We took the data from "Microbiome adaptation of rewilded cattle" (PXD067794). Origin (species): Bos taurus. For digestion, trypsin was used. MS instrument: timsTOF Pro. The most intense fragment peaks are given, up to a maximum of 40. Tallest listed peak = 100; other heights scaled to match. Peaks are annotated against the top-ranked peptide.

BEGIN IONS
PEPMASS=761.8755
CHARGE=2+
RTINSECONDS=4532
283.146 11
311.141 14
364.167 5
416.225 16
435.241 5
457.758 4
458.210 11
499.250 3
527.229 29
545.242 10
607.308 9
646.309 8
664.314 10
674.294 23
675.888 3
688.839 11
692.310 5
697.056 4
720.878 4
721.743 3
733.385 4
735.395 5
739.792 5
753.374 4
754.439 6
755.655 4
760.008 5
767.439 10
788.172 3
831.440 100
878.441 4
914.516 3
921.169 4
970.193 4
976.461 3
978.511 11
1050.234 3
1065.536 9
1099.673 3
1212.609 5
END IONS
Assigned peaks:
m/z 283.15: a2+
m/z 311.14: b2+
m/z 416.23: y7++
m/z 435.24: y3+
m/z 458.21: b3+
m/z 527.23: b4-H2O+
m/z 545.24: b4+
m/z 664.31: a5+
m/z 674.29: b5-H2O+
m/z 692.31: b5+
m/z 767.44: y7-CH4SO+
m/z 831.44: y7+
m/z 914.52: y8-CH4SO+
m/z 978.51: y8+
m/z 1065.54: y9+
m/z 1212.61: y10+
Top hit: FYFSFPGEILM[Oxidation]R
Posterior probability: 90%
Molecular formula: C74H103N15O18S; Theoretical neutral mass: 1521.7326 Da; Error: +2.5 ppm; Intensity explained: 71%; Protein match: Excitatory amino acid transporter 3 (SLC1A1, Q95135); Precursor neutral mass: 1521.736 Da